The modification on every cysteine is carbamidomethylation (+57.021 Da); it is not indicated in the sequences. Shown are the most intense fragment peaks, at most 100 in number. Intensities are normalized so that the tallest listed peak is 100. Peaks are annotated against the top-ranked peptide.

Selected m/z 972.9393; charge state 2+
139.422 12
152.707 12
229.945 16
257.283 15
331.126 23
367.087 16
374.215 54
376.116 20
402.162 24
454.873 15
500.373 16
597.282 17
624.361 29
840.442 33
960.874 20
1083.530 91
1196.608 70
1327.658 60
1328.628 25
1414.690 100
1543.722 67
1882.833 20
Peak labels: {"y3 +AQR": 374.215, "y5 +HI": 624.361, "y7 +SE": 840.442, "y9 +NE": 1083.530, "y10 +L": 1196.608, "y11 +M": 1327.658, "y12 +S": 1414.690, "y13 +E": 1543.722, "b3 +SDQ": 331.126, "b4 +A": 402.162}
First choice: SDQAESMLNESEHIAQR (very high)
Chemical formula: C77H125N25O32S; Calculated monoisotopic mass: 1943.8643 Da; Residues whose order the peaks leave open: S1-Q3, N9-E10, S11-E12, H13-I14, A15-R17

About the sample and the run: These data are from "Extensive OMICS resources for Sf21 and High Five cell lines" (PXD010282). The study covers Spodoptera frugiperda and Trichoplusia ni. Sample details: strain: High Five; material: cells; extract: tryptic peptides, high pH reversed-phase prefractionated; method: MaxQuant Andromeda peak list, HCD FTMS. Enzymatic digestion was performed using trypsin. Fragment peaks have been charge-reduced to 1+ wherever their charge could be determined.